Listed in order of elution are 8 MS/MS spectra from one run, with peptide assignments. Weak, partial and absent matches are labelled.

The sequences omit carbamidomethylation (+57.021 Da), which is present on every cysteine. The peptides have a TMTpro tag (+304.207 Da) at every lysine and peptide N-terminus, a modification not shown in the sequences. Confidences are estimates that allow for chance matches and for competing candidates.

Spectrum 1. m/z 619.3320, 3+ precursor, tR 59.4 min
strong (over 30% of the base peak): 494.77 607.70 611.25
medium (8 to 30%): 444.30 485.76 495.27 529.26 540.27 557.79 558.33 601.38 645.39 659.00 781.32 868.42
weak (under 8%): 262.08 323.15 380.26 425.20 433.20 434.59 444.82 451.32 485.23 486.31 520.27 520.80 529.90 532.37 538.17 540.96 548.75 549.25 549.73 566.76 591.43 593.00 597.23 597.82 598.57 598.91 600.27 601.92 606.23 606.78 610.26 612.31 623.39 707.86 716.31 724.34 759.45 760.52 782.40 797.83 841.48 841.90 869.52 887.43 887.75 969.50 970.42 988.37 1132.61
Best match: QVLNQTSGIADYSR (very high, 99%)
Taxon: Streptomyces formicae | Neutral mass: 1854.974 Da
Assigned peaks: {"b6++": 494.77, "y5": 611.25, "b10++": 659.00, "b7-H2O++": 529.26, "b8-H2O++": 557.79, "y8": 868.42, "y4": 540.27, "y7": 781.32, "b3": 645.39, "b5++": 444.30, "y9": 969.50, "b2": 532.37, "y6": 724.34, "y11++": 606.23, "y3": 425.20, "y10++": 549.25, "y5 13C": 612.31, "y7 13C": 782.40, "b4": 759.45, "b8++": 566.76, "b13++": 841.48, "b5": 887.43, "b8": 1132.61, "b1": 433.20, "b4 13C": 760.52, "y9++": 485.23, "y9 13C": 970.42, "b9++": 623.39, "y2": 262.08}

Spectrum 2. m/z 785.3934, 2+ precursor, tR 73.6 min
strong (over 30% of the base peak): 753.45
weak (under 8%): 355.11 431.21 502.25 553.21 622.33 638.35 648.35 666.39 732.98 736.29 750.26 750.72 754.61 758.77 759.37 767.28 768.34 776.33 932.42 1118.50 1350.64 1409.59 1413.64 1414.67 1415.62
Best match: M(+15.99)GEGWSWIQR (low, 60%)
Neutral mass: 1568.772 Da
Assigned peaks: {"b3": 638.35}

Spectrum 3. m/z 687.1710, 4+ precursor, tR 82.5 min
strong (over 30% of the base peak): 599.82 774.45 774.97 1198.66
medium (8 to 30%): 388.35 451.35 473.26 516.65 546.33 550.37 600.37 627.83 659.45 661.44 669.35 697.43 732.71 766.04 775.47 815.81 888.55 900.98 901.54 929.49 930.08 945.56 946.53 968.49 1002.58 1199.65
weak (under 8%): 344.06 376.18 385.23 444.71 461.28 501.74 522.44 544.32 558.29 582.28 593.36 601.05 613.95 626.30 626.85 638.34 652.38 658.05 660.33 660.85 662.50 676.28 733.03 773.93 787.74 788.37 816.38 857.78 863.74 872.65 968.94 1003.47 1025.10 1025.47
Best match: AIGIDLDIKPGVGPVVAHPIR (very high, 99%)
Taxon: Streptomyces formicae | Neutral mass: 2744.655 Da
Assigned peaks: {"b5": 774.45, "b9++": 774.97, "y12++": 599.82, "y12": 1198.66, "y9": 945.56, "b7": 1002.58, "y13++": 815.81, "y8": 888.55, "y12 13C": 1199.65, "y9++": 473.26, "b12++": 900.98, "b4": 659.45, "b3": 546.33, "y9 13C": 946.53, "b13++": 929.49, "y4": 522.44, "y3": 385.23, "y5": 593.36, "b4 13C": 660.33, "b7 13C": 1003.47, "y14++": 872.65, "a2": 461.28, "b1": 376.18}

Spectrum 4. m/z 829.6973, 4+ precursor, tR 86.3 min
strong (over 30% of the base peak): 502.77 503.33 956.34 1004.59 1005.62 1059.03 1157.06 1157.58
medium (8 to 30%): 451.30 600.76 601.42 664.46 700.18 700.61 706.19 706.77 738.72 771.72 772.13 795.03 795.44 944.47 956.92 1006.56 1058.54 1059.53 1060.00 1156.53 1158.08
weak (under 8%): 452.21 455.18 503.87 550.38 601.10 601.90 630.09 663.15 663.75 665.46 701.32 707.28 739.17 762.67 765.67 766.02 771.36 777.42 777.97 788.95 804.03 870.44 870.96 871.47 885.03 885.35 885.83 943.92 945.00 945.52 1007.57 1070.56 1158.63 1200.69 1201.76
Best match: VEVSFPGDHPLASVM(+15.99)TQPVPGWNVK (high, 90%)
Taxon: Streptomyces formicae | Neutral mass: 3314.760 Da
Assigned peaks: {"b19++": 1157.06, "y6++": 502.77, "y6": 1004.59, "b17++": 1059.03, "y6 13C": 1005.62, "y1": 451.30, "y3": 664.46, "b15++": 944.47, "y8": 1200.69, "y3 13C": 665.46, "y2": 550.38, "y8 13C": 1201.76, "b14++": 870.44, "y1 13C": 452.21, "b12++": 777.42}

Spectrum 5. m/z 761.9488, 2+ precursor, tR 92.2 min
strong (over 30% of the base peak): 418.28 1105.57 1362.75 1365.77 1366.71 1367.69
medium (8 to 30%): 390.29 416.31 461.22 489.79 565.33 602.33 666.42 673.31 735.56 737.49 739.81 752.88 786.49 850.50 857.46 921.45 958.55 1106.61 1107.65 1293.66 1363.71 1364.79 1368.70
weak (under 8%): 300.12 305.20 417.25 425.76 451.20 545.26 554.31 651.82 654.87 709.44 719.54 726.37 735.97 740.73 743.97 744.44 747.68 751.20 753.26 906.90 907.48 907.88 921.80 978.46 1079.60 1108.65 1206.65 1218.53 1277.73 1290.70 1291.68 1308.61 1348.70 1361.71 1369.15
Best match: IFTALAGEVAAR (very high, 99%)
Taxon: Streptomyces formicae | Neutral mass: 1521.883 Da
Assigned peaks: {"y11": 1105.57, "b1": 418.28, "y10": 958.55, "b8": 1107.65, "y11 13C": 1106.61, "b2": 565.33, "b5": 850.50, "y4": 416.31, "y8": 786.49, "y6": 602.33, "y9": 857.46, "b4": 737.49, "b6": 921.45, "b3": 666.42, "precursor-H2O++": 752.88, "a1": 390.29, "y7": 673.31, "b10": 1277.73, "b11": 1348.70, "b9": 1206.65, "b7": 978.46, "a4": 709.44, "y4 13C": 417.25, "b8 13C": 1108.65, "b4-H2O": 719.54, "a8": 1079.60, "y3-NH3": 300.12, "y5": 545.26}

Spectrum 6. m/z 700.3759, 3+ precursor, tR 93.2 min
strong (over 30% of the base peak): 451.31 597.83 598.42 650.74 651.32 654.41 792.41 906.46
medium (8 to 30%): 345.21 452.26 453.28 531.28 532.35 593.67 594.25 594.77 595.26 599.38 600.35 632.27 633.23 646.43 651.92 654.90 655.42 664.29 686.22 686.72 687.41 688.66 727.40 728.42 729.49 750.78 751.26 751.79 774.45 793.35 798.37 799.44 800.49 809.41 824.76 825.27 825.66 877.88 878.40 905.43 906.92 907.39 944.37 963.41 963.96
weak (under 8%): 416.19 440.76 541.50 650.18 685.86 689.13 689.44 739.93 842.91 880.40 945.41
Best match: LYVEASNLLCTDAGLR (high, 90%)
Taxon: Streptomyces formicae | Neutral mass: 2098.106 Da
Assigned peaks: {"b8++": 597.83, "b14++": 906.46, "y7": 792.41, "b9++": 654.41, "y8": 905.43, "y6": 632.27, "y7 13C": 793.35, "y3": 345.21, "b13++": 877.88, "y5": 531.28, "y6 13C": 633.23, "b4": 809.41, "y4": 416.19, "b5": 880.40, "b5++": 440.76}

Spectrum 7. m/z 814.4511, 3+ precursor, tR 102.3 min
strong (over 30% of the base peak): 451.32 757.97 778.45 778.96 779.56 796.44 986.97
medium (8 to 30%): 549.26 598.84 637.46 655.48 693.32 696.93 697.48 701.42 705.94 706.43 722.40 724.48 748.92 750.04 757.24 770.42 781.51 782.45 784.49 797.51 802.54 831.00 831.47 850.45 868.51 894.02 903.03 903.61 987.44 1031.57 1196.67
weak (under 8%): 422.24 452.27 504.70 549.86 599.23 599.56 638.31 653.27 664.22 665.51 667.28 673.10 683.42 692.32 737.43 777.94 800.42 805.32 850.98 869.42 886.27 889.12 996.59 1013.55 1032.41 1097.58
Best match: GFPTATFAVLTYSGSWK (very high, 99%)
Taxon: Streptomyces formicae | Neutral mass: 2440.331 Da
Assigned peaks: {"b5": 778.45, "y1": 451.32, "b16-H2O++": 986.97, "y4": 781.51, "b10++": 655.48, "y5": 868.51, "b11-H2O++": 696.93, "y2": 637.46, "b11++": 705.94, "b14-H2O++ or y5-H2O": 850.45, "y3": 724.48, "b15++": 903.03, "b9++": 598.84, "b8++": 549.26, "y6": 1031.57, "y4 13C": 782.45, "b13++": 831.00, "b15-H2O++": 894.02, "b9": 1196.67, "y2 13C": 638.31, "y1 13C": 452.27, "y5 13C": 869.42, "y6-H2O": 1013.55, "y6 13C": 1032.41, "b8": 1097.58, "y9++": 673.10}

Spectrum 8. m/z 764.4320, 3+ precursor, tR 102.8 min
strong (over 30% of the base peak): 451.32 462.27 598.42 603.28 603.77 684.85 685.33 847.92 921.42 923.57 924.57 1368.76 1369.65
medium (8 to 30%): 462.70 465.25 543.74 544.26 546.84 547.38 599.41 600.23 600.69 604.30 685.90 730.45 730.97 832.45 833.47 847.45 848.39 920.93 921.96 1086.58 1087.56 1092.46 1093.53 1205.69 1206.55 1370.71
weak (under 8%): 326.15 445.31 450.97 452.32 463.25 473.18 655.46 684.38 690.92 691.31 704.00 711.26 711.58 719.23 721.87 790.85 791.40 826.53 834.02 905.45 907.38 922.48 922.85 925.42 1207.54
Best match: DAVELPYLYPDLFK (very high, 99%)
Taxon: Streptomyces formicae | Neutral mass: 2290.274 Da
Assigned peaks: {"y5": 923.57, "b8++": 603.28, "y2": 598.42, "b9++": 685.33, "y5++": 462.27, "y1": 451.32, "y5 13C": 924.57, "b13++": 921.42, "b12++": 847.92, "b9": 1368.76, "b5": 832.45, "b7++": 546.84, "y6++": 543.74, "y2 13C": 599.41, "b8": 1205.69, "b5 13C": 833.47, "y6": 1086.58, "y7++": 600.69, "b6++": 465.25, "y6 13C": 1087.56, "y9++": 730.45, "b7": 1092.46, "y1 13C": 452.32, "b11++": 791.40, "y4": 826.53, "y3": 711.58}

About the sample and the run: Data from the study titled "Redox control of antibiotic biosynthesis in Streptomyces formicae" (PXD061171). Sampled organism(s): Streptomyces formicae. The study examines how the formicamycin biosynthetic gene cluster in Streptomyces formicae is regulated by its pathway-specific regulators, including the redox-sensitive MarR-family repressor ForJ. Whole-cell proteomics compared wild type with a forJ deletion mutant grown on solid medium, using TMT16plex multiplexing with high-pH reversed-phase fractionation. Sample conditions: material: whole-cell biomass; medium: SFM agar; time: 5 days growth. For digestion, trypsin was used. Instrument: Orbitrap Eclipse (fragmentation by CID). The fragment scans are low resolution (about ±0.5 m/z).